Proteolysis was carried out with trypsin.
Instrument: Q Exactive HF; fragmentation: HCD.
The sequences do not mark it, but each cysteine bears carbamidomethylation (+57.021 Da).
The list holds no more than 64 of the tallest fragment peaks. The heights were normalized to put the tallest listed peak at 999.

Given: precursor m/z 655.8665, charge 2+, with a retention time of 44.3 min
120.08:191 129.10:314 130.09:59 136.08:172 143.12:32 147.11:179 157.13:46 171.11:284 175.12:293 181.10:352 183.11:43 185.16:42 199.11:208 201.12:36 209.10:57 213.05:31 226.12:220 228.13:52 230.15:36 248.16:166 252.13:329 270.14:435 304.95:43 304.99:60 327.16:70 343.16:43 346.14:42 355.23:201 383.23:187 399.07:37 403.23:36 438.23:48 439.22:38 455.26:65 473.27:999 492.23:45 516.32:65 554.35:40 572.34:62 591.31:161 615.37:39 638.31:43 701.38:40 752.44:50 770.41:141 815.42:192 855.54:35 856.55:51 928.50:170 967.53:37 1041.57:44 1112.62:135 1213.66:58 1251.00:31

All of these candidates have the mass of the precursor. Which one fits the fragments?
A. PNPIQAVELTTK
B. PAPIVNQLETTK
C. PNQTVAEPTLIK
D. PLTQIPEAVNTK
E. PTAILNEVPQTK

The answer is PTAILNEVPQTK, option E. The counts of b and y ions that match are 3 for A, 3 for B, 2 for C, 3 for D and 12 for E.

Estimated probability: 99%
Fragment ions: y1-H2O = 129.10 | y1-NH3 = 130.09 | y1 = 147.11 | a2 = 171.11 | b2-H2O = 181.10 | b2 = 199.11 | internal PQ = 226.12 | internal LN = 228.13 | y2-H2O = 230.15 | y2 = 248.16 | b3-H2O = 252.13 | b3 = 270.14 | internal PQT = 327.16 | internal NEV = 343.16 | a4 = 355.23 | b4 = 383.23 | y4-H2O = 455.26 | y4 = 473.27 | y5 = 572.34 | y6 = 701.38 | y7 = 815.42 | y8 = 928.50 | y10 = 1112.62 | y11 = 1213.66